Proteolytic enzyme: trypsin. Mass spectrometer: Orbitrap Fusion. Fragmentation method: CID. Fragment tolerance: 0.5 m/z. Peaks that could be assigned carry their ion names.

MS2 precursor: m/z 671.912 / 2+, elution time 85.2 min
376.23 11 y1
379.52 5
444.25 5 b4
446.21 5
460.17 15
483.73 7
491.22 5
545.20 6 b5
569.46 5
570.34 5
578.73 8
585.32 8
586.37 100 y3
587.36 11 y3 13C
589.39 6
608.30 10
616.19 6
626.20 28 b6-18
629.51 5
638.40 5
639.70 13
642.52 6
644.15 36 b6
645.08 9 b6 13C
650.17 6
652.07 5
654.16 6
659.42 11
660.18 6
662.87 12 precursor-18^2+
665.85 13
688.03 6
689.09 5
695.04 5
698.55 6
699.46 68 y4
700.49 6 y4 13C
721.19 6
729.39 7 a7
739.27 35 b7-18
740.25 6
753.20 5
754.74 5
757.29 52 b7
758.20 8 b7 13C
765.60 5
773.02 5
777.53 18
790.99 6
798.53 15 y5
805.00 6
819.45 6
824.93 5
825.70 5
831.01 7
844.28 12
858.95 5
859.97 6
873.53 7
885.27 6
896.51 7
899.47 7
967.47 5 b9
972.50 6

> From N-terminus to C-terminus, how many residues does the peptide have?
Peptide length = 10 residues.

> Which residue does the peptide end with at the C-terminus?
Lysine, K.

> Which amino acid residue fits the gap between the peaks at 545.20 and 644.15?
The spacing comes out at 98.95. That corresponds to valine (V), residue mass 99.07.

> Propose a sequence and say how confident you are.
1) SVQETVLPIK[TMT6plex] [almost certain, 99%]

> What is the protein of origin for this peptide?
Methyl-CpG-binding protein 2 (MECP2, P51608), residues 295 to 304.

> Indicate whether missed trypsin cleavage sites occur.
It has none.

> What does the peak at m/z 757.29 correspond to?
The peak at m/z 757.29 comes from b7, that is, the first 7 residues (SVQETVL), charge 1+.